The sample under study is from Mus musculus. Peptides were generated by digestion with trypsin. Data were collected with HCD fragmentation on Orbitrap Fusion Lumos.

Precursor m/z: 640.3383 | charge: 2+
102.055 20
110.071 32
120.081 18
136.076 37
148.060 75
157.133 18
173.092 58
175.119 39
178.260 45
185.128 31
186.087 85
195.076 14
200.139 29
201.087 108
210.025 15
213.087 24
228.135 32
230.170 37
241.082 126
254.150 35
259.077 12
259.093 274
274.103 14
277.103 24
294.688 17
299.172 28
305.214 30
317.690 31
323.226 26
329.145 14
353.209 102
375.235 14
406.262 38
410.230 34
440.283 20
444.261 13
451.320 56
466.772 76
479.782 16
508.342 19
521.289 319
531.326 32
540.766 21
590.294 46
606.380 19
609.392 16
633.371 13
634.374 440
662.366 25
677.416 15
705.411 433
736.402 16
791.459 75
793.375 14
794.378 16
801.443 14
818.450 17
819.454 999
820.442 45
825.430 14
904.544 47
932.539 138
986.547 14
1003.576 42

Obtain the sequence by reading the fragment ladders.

The neutral mass of the precursor (m/z 640.3383, 2+) is 1278.662 Da.

b series read N-terminus first; origin at a proton (1.007):
b1 406.262: +405.255 = T with the terminal +304.21
b2 521.289: +115.027 = D
b3 634.374: +113.085 = L/I
b4 705.411: +71.037 = A
b5 819.454: +114.043 = N
b6 932.539: +113.085 = L/I
b7 1003.576: +71.037 = A
Delta mass, final b ion to full peptide (MH+ minus water): 258.08 = possibly E + E

Together the steps give (tmtpro)-TDLANLA[258.08 Da], with each open stretch written as its mass. L stands for leucine or isoleucine, which have the same mass.

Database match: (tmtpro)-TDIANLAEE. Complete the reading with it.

- EE: calculated 258.085, observed 258.08
The whole peptide comes to 1278.663 Da, against 1278.662 measured.

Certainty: 0.99
Peak assignments:
y1: 148.06
y2: 277.10
b1: 406.26
b2: 521.29
b3: 634.37
b4: 705.41
b5: 819.45
b6: 932.54
b7: 1003.58
y2-H2O: 259.09
b5-H2O: 801.44
b7-NH3: 986.55
a3: 606.38
a4: 677.42
a5: 791.46
a6: 904.54
internal IA-CO: 157.13
internal AE-CO: 173.09
internal IA: 185.13
internal AN: 186.09
internal NL-CO: 200.14
internal AE: 201.09
internal NL: 228.14
internal IAN: 299.17
imm(E): 102.06
whole tag: 305.21